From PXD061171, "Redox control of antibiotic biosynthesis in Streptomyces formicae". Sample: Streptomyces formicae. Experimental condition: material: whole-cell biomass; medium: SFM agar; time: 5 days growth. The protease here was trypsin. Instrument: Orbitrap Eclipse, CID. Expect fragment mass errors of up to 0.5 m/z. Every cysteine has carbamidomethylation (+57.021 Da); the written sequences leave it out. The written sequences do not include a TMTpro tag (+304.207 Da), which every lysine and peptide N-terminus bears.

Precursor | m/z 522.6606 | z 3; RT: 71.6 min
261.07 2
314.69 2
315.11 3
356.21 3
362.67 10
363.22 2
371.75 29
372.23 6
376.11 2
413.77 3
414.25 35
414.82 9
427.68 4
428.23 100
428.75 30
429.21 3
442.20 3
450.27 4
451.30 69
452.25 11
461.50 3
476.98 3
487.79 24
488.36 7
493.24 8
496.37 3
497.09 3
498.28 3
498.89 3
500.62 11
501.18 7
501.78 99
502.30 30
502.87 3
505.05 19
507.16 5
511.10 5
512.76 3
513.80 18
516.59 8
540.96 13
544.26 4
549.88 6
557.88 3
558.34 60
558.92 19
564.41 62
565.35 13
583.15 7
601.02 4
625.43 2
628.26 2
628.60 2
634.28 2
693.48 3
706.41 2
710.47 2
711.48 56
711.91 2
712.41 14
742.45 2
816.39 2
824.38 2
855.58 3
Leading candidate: HVSNIFLK [0.99]
Modifications: only the fixed ones
Calculated monoisotopic mass: 1564.9586 Da
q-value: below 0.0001
Residues the ladder does not order: none
Assigned peaks:
261.07 2 n/a
314.69 2 n/a
315.11 3 n/a
356.21 3 n/a
362.67 10 b4-H2O(2+)
363.22 2 n/a
371.75 29 b4(2+)
372.23 6 n/a
376.11 2 n/a
413.77 3 n/a
414.25 35 a1
414.82 9 n/a
427.68 4 n/a
428.23 100 b5(2+)
428.75 30 n/a
429.21 3 n/a
442.20 3 b1
450.27 4 n/a
451.30 69 y1
452.25 11 y1+i
461.50 3 n/a
476.98 3 n/a
487.79 24 n/a
488.36 7 n/a
493.24 8 b6-NH3(2+) or b6-H2O(2+)
496.37 3 n/a
497.09 3 n/a
498.28 3 n/a
498.89 3 n/a
500.62 11 n/a
501.18 7 n/a
501.78 99 b6(2+)
502.30 30 n/a
502.87 3 n/a
505.05 19 n/a
507.16 5 n/a
511.10 5 n/a
512.76 3 n/a
513.80 18 y6(2+)
516.59 8 n/a
540.96 13 n/a
544.26 4 n/a
549.88 6 n/a
557.88 3 n/a
558.34 60 b7(2+)
558.92 19 n/a
564.41 62 y2
565.35 13 y2+i
583.15 7 n/a
601.02 4 n/a
625.43 2 n/a
628.26 2 b3
628.60 2 n/a
634.28 2 n/a
693.48 3 y3-H2O
706.41 2 n/a
710.47 2 n/a
711.48 56 y3
711.91 2 n/a
712.41 14 n/a
742.45 2 b4
816.39 2 n/a
824.38 2 n/a
855.58 3 b5